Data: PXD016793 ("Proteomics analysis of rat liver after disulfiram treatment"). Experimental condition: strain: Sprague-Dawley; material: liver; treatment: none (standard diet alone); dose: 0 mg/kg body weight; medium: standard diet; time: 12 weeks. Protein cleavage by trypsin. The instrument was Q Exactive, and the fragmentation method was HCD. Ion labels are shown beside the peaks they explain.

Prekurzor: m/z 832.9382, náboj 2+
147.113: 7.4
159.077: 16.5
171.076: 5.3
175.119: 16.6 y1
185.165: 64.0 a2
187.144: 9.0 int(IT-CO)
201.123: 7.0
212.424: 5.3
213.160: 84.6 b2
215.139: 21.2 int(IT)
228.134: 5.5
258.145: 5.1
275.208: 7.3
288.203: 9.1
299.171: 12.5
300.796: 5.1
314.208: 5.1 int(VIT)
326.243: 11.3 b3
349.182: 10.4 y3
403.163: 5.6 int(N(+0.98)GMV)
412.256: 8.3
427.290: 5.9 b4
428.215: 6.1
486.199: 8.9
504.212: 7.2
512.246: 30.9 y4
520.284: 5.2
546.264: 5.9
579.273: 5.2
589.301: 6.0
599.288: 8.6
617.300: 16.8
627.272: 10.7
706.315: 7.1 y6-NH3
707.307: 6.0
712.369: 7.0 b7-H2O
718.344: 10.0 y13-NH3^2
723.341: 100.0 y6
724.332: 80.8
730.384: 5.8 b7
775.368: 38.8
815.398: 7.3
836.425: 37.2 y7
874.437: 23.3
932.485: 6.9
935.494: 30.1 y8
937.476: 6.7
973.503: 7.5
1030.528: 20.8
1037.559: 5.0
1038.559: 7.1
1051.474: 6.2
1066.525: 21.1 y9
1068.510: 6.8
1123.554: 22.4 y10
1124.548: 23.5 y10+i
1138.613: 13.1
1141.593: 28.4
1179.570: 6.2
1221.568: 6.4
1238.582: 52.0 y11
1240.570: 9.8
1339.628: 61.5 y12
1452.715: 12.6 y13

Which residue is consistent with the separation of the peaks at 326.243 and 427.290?
The observed gap, 101.047, agrees with the residue mass of threonine (T), 101.048.

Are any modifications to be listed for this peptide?
Yes. Reportable: deamidation on N5.

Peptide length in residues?
Peptide length = 15 residues.

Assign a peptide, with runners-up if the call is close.
LVITN(+0.98)GMVIPNYSSR, confident

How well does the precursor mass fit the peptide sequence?
Theory gives m/z 832.9374; the error is then +0.9 ppm.

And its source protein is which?
Urocanate hydratase (Uroc1, D3ZIC2), residues 174 to 188.